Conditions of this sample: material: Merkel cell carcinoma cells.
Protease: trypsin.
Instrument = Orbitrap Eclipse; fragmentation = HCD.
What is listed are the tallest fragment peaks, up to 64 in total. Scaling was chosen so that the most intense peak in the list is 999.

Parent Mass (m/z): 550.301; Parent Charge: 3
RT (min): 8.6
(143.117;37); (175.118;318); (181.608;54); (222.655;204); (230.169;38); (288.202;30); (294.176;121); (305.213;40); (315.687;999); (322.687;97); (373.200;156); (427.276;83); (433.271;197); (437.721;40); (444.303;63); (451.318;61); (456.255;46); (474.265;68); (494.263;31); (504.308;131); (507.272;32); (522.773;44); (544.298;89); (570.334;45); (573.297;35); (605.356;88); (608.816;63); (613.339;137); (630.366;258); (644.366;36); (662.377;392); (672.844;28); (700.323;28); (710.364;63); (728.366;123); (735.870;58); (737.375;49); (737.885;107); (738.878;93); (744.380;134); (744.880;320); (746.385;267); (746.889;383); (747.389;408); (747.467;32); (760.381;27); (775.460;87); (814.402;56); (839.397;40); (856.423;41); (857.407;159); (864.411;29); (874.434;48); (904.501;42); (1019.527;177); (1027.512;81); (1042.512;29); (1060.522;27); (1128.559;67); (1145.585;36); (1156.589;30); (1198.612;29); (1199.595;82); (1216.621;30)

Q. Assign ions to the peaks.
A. 175.12 [y1], 444.30 [y3], 222.66 [y3++], 630.37 [y5], 315.69 [y5++], 373.20 [y6++], 874.43 [y7], 437.72 [y7++], 494.26 [y8++], 522.77 [y9++], 1145.59 [y10], 573.30 [y10++], 1216.62 [y11], 608.82 [y11++], 433.27 [b1], 504.31 [b2], 605.36 [b3], 662.38 [b4], 775.46 [b5], 904.50 [b6], 1019.53 [b7], 737.89 [b11++], 427.28 [y3-NH3], 613.34 [y5-NH3], 728.37 [y6-NH3], 856.42 [y7-H2O], 857.41 [y7-NH3], 1027.51 [y9-NH3], 1128.56 [y10-NH3], 1198.61 [y11-H2O], 1199.60 [y11-NH3], 644.37 [b4-H2O], 747.47 [a5], 544.30 [p-H2O+++], 456.26 [GELR internal], 305.21 [cleaved tag]

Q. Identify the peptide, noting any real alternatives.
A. [TMTpro]-QATGIEDGELRR (very strong)

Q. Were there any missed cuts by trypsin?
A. Cleavage did not occur after R11; the total is 1.